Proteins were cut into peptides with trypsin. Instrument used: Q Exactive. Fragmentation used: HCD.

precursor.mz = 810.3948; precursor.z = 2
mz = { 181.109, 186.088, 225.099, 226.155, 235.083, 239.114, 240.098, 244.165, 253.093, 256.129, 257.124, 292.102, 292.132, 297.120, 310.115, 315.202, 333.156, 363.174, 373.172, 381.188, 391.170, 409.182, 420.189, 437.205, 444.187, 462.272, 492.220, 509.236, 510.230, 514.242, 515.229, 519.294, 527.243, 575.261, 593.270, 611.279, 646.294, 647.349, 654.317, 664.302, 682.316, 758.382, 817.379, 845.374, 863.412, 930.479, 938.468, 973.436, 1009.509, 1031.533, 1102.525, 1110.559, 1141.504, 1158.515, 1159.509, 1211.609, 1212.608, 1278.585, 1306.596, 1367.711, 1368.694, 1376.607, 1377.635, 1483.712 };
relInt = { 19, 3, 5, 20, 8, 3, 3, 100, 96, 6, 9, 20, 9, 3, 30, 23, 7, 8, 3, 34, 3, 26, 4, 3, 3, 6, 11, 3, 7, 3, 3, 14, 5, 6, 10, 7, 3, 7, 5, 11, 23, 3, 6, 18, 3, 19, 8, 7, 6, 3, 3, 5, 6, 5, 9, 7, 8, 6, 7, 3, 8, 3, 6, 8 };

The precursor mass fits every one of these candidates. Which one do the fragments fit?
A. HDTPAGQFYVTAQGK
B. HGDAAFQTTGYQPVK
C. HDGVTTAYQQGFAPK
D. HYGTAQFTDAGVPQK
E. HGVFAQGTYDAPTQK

(C)
The b and y ion matches total 2 for A, 2 for B, 20 for C, 1 for D and 0 for E.

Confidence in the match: 99%
Assigned peaks: 244.17 y2, 315.20 y3, 462.27 y4, 519.29 y5, 647.35 y6, 938.47 y8, 1009.51 y9, 1110.56 y10, 1211.61 y11, 1367.71 y13, 253.09 b2, 310.12 b3, 409.18 b4, 510.23 b5, 611.28 b6, 682.32 b7, 845.37 b8, 973.44 b9, 1158.52 b11, 1376.61 b13, 226.16 y2-H2O, 758.38 y7-NH3, 235.08 b2-H2O, 292.10 b3-H2O, 391.17 b4-H2O, 492.22 b5-H2O, 593.27 b6-H2O, 664.30 b7-H2O, 1141.50 b11-NH3, 225.10 a2, 381.19 a4, 654.32 a7, 817.38 a8, 186.09 int. QG, 257.12 int. QQ, 333.16 int. QGF, 373.17 int. DGVT, 420.19 int. YQQ, 437.21 int. TTAY, 1212.61 y11 isotope